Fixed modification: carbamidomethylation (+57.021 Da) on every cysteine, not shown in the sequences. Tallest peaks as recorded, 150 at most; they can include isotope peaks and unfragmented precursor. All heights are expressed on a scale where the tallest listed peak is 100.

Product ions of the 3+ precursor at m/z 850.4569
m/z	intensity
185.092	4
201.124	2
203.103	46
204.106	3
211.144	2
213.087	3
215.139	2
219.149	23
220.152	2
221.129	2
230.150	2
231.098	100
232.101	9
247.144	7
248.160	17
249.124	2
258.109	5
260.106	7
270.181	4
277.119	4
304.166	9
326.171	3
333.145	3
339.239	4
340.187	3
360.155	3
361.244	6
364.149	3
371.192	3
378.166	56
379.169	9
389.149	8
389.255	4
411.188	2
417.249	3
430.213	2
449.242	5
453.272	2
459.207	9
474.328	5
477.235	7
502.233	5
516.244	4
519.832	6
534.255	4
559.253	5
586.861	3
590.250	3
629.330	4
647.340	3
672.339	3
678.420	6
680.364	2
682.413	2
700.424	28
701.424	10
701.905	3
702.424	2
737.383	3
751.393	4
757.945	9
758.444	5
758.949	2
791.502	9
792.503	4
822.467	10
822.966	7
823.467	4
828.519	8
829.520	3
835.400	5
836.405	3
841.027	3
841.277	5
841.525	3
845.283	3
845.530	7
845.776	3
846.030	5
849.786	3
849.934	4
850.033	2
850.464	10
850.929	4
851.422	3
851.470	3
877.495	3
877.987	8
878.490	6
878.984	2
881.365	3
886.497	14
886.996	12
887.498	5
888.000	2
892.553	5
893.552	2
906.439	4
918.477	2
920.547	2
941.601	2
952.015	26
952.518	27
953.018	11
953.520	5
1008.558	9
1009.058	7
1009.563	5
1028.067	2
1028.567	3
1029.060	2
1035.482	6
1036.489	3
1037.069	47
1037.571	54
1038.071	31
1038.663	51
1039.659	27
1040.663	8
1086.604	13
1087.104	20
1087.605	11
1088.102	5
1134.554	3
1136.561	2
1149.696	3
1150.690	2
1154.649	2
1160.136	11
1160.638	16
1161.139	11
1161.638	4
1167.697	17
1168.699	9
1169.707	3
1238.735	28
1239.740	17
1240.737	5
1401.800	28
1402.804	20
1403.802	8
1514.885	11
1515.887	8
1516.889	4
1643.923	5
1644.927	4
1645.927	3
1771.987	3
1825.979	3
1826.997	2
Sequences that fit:
  TEFVGLMQELYAEPIKPELITK [very high]
Share of listed intensity explained: 88%; From protein: IMP dehydrogenase subunit (guaB, P73853); Protein positions: 100-121; Neutral mass: 2548.349 Da; Order not shown by the fragments: T1-E2, P17-E18, T21-K22
Fragment ions: a2 = 203.103, a2 isotope = 204.106, internal PI = 211.144, b2-H2O = 213.087, internal IT = 215.139, internal FV-CO = 219.149, internal FV-CO isotope = 220.152, y2-H2O = 230.150, b2 = 231.098, b2 isotope = 232.101, internal FV = 247.144, y2 = 248.160, internal EF-CO = 249.124, internal QE = 258.109, internal MQ = 260.106, internal VGL = 270.181, internal EF = 277.119, internal FVG = 304.166, internal PIK = 339.239, internal EPI = 340.187, b3-H2O = 360.155, y3 = 361.244, internal YAE = 364.149, internal QEL = 371.192, b3 = 378.166, b3 isotope = 379.169, internal MQE = 389.149, internal FVGL = 417.249, internal GLMQ = 430.213, a4 = 449.242, internal PELI = 453.272, y4 = 474.328, b4 = 477.235, internal LMQE = 502.233, b5-H2O = 516.244, y9 2+ = 519.832, b5 = 534.255, b6-H2O = 629.330, b6 = 647.340, internal PIKPEL = 678.420, y6-H2O = 682.413, y6 = 700.424, y6 isotope = 701.424, y6 2nd isotope = 702.424, y13 2+ = 757.945, y13 2+ isotope = 758.444, y13 2+ 2nd isotope = 758.949, y14 2+ = 822.467, y14 2+ isotope = 822.966, y14 2+ 2nd isotope = 823.467, y7 = 828.519, y7 isotope = 829.520, y15-H2O 2+ = 877.495, y15-NH3 2+ = 877.987, y15-NH3 2+ isotope = 878.490, y15-NH3 2+ 2nd isotope = 878.984, y15 2+ = 886.497, y15 2+ isotope = 886.996, y15 2+ 2nd isotope = 887.498, y15 2+ 3rd isotope = 888.000, b8 = 906.439, y8 = 941.601, y16 2+ = 952.015, y16 2+ isotope = 952.518, y16 2+ 2nd isotope = 953.018, y16 2+ 3rd isotope = 953.520, y17 2+ = 1008.558, y17 2+ isotope = 1009.058, y17 2+ 2nd isotope = 1009.563, y18-H2O 2+ = 1028.067, y18-H2O 2+ isotope = 1028.567, y18-H2O 2+ 2nd isotope = 1029.060, b9 = 1035.482, b9 isotope = 1036.489, y18 2+ = 1037.069, y18 2+ isotope = 1037.571, y18 2+ 2nd isotope = 1038.071, y9 = 1038.663, y9 isotope = 1039.659, y9 2nd isotope = 1040.663, y19 2+ = 1086.604, y19 2+ isotope = 1087.104, y19 2+ 2nd isotope = 1087.605, y19 2+ 3rd isotope = 1088.102, y10-H2O = 1149.696, y10-H2O isotope = 1150.690, y20 2+ = 1160.136, y20 2+ isotope = 1160.638, y20 2+ 2nd isotope = 1161.139, y20 2+ 3rd isotope = 1161.638, y10 = 1167.697, y10 isotope = 1168.699, y10 2nd isotope = 1169.707, y11 = 1238.735, y11 isotope = 1239.740, y11 2nd isotope = 1240.737, y12 = 1401.800, y12 isotope = 1402.804, y12 2nd isotope = 1403.802, y13 = 1514.885, y13 isotope = 1515.887, y13 2nd isotope = 1516.889, y14 = 1643.923, y14 isotope = 1644.927, y14 2nd isotope = 1645.927, y15 = 1771.987

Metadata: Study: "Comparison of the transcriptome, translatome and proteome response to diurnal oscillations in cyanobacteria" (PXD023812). Sample organism: Synechocystis sp. PCC 6803 substr. GT-I. Experimental condition: strain: PCC 6803 substrain GT-I; material: cells; medium: BG-11; setting: turbidostat photobioreactor, artificial day-night light regime, 7% CO2. Digestion was done with trypsin. Tandem mass spectra were obtained on Q Exactive HF by means of HCD fragmentation.